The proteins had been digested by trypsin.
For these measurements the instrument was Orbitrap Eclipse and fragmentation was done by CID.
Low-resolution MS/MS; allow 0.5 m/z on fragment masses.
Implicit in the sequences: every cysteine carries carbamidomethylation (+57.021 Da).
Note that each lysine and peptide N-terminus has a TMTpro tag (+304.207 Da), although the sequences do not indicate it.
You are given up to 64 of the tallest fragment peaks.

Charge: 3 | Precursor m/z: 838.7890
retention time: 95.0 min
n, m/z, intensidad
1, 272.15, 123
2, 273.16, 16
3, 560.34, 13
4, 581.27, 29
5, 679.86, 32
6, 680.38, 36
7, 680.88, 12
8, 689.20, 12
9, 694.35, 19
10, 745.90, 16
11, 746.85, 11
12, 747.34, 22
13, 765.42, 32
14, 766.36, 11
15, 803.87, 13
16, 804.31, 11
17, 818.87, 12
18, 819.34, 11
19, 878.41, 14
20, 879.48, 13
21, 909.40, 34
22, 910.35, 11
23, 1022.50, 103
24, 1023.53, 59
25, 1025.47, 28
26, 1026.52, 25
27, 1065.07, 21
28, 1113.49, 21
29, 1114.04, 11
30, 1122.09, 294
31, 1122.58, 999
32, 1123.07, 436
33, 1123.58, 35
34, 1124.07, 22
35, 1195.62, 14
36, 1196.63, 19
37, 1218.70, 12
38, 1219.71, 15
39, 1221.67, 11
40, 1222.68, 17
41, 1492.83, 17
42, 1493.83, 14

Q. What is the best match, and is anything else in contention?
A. TGETSELPVTGLFIAIGHDPR
Confidence in the match: confident, 99%

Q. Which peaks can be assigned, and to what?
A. 1122.58 -> b19²⁺, 272.15 -> y2, 1022.50 -> b7, 1023.53 -> b7 isotope, 909.40 -> b6, 679.86 -> b11-H2O²⁺, 765.42 -> y7, 581.27 -> y5, 1025.47 -> y9, 747.34 -> y7-H2O, 1065.07 -> b18²⁺, 1492.83 -> y14, 1195.62 -> y11, 1493.83 -> y14 isotope, 766.36 -> y7 isotope, 910.35 -> b6 isotope

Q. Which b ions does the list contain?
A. b6, b7, b18 and b19.

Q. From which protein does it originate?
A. Thioredoxin reductase (KY5_4053, A0A291QBI7), residues 224 to 244.

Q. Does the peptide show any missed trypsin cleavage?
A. Count: 0.